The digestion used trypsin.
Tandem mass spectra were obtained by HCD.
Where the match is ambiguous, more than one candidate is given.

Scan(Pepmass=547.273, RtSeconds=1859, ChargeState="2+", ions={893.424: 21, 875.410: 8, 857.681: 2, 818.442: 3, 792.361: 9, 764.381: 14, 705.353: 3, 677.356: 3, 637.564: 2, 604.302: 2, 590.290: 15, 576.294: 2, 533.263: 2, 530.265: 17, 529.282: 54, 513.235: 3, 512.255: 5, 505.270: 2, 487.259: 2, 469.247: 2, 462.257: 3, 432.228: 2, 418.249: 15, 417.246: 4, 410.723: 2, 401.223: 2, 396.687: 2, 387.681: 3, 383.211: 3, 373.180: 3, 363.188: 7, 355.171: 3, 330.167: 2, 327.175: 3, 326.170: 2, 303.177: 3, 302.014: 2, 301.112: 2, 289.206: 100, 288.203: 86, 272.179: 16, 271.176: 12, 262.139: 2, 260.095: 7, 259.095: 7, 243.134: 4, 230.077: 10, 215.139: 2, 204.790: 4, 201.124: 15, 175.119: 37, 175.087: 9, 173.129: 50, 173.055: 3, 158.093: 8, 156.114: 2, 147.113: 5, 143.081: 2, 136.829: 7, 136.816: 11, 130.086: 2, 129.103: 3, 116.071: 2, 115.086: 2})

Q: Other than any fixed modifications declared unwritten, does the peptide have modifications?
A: No modification to report.

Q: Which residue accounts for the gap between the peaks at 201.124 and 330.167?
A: Peak-to-peak difference 129.043; matches glutamate (E), residue mass 129.043.

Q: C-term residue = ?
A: K, lysine.

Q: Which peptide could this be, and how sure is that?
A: SLESTNVTDK
Match confidence: almost certain, 99%

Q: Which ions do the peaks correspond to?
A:
129.103 → y1-H2O
130.086 → y1-NH3
147.113 → y1
173.129 → a2
201.124 → b2
262.139 → y2
330.167 → b3
363.188 → y3
462.257 → y4
576.294 → y5
764.381 → y7
875.410 → y8-H2O
893.424 → y8

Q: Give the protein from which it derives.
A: Cysteine and glycine-rich protein 3 (CSRP3, P50461), residues 153 to 162.

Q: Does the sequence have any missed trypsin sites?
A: None were missed.

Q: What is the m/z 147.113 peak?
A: The signal at m/z 147.113 corresponds to y1, namely the last residue (K), charge 1+.